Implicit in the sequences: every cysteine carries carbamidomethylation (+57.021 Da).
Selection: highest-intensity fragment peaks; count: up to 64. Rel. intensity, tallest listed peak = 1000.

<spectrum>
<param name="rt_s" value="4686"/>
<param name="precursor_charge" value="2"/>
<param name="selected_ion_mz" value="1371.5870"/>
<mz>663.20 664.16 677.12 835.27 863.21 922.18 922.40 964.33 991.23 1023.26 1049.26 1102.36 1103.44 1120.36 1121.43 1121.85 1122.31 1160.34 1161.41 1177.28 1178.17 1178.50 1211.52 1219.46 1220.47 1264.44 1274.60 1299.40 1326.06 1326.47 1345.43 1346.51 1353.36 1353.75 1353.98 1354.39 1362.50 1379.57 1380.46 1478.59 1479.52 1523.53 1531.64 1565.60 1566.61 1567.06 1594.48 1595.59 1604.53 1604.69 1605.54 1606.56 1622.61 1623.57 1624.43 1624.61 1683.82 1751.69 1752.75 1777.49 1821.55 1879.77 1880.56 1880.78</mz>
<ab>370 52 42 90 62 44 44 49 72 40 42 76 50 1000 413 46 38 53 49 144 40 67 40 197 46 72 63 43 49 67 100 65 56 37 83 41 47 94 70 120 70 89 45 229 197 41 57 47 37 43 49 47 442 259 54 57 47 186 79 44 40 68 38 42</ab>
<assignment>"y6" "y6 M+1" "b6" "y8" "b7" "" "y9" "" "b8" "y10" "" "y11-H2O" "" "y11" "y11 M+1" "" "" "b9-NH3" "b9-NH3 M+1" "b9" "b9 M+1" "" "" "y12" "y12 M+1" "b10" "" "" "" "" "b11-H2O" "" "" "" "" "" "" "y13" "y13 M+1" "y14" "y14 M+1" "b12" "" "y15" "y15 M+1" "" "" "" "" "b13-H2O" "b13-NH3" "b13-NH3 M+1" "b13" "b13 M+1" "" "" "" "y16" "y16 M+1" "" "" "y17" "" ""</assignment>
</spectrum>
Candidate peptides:
1. KSDCGEWQWSVCVPTSGDCGLGTR (99%)
Calculated monoisotopic mass: 2741.1632 Da
Bonds covered: 12 of 23
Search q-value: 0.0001
Protein match: Pleiotrophin (PTN, P21246)
Position in protein: 44-67
Organism: Homo sapiens

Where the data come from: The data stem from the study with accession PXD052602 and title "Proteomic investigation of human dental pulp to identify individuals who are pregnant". Species sampled: Homo sapiens. Dental pulp from third molars of postpartum individuals (4-12 months) and control individuals was analysed by shotgun proteomics to test whether pregnancy-specific proteins can be detected. The design compares postpartum samples with nulliparous female or male controls. The sample: material: dental pulp. The protein sample was treated with trypsin for digestion. Which instrument and fragmentation? LTQ Orbitrap Elite and CID. Fragments were measured at unit resolution, so match them within 0.5 m/z.